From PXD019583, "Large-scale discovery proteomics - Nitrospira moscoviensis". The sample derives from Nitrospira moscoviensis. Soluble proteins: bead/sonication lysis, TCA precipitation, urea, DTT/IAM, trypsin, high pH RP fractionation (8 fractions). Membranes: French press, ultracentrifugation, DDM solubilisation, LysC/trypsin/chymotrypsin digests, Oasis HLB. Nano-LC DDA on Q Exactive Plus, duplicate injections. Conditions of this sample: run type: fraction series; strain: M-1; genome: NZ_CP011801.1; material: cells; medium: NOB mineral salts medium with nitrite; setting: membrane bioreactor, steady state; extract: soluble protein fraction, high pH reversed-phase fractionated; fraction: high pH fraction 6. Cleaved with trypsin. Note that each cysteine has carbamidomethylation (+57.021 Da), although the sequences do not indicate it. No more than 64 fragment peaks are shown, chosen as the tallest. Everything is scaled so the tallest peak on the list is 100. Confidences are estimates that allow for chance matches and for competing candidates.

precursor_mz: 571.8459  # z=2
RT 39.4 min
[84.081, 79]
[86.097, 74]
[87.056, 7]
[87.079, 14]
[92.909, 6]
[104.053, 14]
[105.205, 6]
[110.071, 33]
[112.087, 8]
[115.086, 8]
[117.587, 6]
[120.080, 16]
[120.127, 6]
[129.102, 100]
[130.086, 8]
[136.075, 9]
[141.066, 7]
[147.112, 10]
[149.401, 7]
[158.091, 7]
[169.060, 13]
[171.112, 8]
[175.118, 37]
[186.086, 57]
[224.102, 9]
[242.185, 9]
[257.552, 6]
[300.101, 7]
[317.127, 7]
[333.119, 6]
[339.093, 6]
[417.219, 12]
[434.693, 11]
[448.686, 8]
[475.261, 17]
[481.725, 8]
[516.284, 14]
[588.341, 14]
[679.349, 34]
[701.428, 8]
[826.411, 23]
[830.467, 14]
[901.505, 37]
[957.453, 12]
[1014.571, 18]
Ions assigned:
84.081,imm K-NH3
86.097,imm L/I
112.087,imm R-NH3
158.091,y1-NH3
175.118,y1
242.185,b2
475.261,y5
588.341,y6
701.428,y7
830.467,y8
901.505,y9
Best hit: KLAELLGGSVR [confident, 99%]
Calculated mass: 1141.6819 Da
Precursor error: -4.1 ppm
Intensity explained: 37%
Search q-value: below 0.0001
Likely interfering peptide: ANMFYVNQR (2+), giving b2 186.086, b3 317.127, y3 417.219, y4 516.284, y5 679.349, y6 826.411, y7 957.453